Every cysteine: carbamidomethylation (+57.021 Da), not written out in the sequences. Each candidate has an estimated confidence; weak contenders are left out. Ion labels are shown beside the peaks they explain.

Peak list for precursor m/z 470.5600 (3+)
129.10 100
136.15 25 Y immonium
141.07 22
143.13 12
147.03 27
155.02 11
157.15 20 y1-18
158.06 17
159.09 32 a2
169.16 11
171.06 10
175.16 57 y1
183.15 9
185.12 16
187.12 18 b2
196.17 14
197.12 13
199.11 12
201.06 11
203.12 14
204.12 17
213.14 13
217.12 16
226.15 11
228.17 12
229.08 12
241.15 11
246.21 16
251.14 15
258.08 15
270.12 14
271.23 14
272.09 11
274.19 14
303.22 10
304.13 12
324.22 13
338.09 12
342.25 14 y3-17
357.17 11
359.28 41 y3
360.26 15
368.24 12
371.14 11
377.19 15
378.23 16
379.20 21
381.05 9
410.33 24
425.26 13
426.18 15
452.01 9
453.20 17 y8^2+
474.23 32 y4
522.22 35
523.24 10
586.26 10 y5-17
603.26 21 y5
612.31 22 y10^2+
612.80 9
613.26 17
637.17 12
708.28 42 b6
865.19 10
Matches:
1. ADYRSDVEDAIR (secure)
Modified residues: none | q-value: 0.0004 | Protein: Inner membrane protein CreD (creD, P08369) | Position in protein: 35-46 | Order not fixed by the main ion series: A1-D2, Y3-R4, S5-D6, A10-I11

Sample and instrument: Sample species: Escherichia coli. Enzyme: trypsin. Instrument | Orbitrap Fusion Lumos. Fragments were measured at unit resolution, so match them within 0.5 m/z.